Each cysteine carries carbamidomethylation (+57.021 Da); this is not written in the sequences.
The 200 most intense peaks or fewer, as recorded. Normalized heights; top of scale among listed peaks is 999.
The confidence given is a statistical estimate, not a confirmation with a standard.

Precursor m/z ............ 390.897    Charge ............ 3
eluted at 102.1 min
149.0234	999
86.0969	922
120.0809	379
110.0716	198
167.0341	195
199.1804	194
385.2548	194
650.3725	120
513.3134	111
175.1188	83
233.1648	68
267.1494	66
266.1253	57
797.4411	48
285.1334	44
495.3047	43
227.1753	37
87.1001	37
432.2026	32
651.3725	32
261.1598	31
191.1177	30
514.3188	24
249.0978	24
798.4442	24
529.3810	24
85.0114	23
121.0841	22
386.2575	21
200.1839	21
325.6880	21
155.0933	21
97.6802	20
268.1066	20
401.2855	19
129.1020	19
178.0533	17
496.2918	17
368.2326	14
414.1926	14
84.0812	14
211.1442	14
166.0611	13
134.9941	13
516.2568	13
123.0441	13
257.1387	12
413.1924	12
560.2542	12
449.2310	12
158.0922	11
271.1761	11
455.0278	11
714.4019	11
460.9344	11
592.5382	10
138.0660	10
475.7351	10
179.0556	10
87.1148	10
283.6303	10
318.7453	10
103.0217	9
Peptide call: LLFFHQPIR
Assignment confidence: confident, 99%
Alternatives: none
Chemical formula: C58H87N15O11; Neutral mass: 1169.669 Da
Annotation: 86.0969 = immonium L/I; 87.1001 = immonium L/I iso1; 110.0716 = immonium H; 120.0809 = immonium F; 121.0841 = immonium F iso1; 158.0922 = y1-17; 175.1188 = y1; 199.1804 = a2; 200.1839 = a2 iso1; 211.1442 = int PI; 227.1753 = b2; 233.1648 = int LF-28; 257.1387 = int FH-28; 261.1598 = int LF; 266.1253 = int HQ; 271.1761 = y2-17; 285.1334 = int FH; 325.6880 = y5^2; 368.2326 = y3-17; 385.2548 = y3; 386.2575 = y3 iso1; 413.1924 = int FHQ; 432.2026 = int FFH; 495.3047 = y4-18; 496.2918 = y4-17; 513.3134 = y4; 514.3188 = y4 iso1; 650.3725 = y5; 651.3725 = y5 iso1; 797.4411 = y6; 798.4442 = y6 iso1

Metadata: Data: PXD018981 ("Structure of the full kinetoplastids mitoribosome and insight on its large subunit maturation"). Species in the dataset: Leishmania tarentolae and Trypanosoma cruzi cruzi. Cryo-EM study of mitoribosomes purified from the kinetoplastid parasites Leishmania tarentolae and Trypanosoma cruzi. Proteomics of the purified mitoribosome samples identifies their protein composition. The two species are analysed separately, without a treatment comparison. Peptides were produced with trypsin as the protease. The experiment used Q Exactive as its mass spectrometer.